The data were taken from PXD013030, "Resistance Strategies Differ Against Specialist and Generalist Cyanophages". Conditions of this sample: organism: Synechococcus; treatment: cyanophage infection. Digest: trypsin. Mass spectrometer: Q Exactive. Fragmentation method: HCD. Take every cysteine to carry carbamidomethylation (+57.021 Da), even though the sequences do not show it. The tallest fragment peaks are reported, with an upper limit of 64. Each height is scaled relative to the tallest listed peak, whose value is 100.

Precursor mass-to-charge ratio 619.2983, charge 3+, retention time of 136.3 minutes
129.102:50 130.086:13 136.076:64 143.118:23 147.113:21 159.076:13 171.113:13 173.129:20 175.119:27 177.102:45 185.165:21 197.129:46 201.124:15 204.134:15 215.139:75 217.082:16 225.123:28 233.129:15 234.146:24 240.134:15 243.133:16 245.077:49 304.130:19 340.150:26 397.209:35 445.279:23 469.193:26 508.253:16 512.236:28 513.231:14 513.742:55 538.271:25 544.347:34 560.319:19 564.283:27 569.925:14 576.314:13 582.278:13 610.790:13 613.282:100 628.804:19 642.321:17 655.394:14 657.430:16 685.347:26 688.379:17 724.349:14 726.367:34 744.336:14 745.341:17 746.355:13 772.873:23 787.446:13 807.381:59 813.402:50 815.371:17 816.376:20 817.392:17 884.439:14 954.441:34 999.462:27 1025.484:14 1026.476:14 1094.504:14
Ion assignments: 613.282 (y5); 215.139 (a2); 136.076 (imm Y); 807.381 (y14++); 813.402 (y7); 129.102 (y1-H2O); 245.077 (internal DE); 397.209 (y3); 726.367 (y6); 954.441 (b8-H2O); 512.236 (y4); 225.123 (b2-H2O); 999.462 (y9); 564.283 (y10++); 469.193 (b4-H2O); 685.347 (y12++); 340.150 (b3-H2O); 234.146 (y2); 147.113 (y1); 173.129 (internal SL-CO); 628.804 (y11++); 217.082 (internal TD); 243.133 (b2); 201.124 (internal SL); 884.439 (y8); 1025.484 (b9-H2O); 159.076 (internal AS); 130.086 (y1-NH3); 582.278 (b5-H2O)
Best hit: ELDEIEKDASLTDYSK
P(correct): 0.99
Modified residues: none
Formula: C79H126N18O33
Calculated monoisotopic mass: 1854.8735 Da
Precursor mass error: -0.2 ppm
Backbone bonds with an ion: 13 of 15
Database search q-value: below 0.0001
Residues whose order the peaks leave open: E1-L2, D3-E4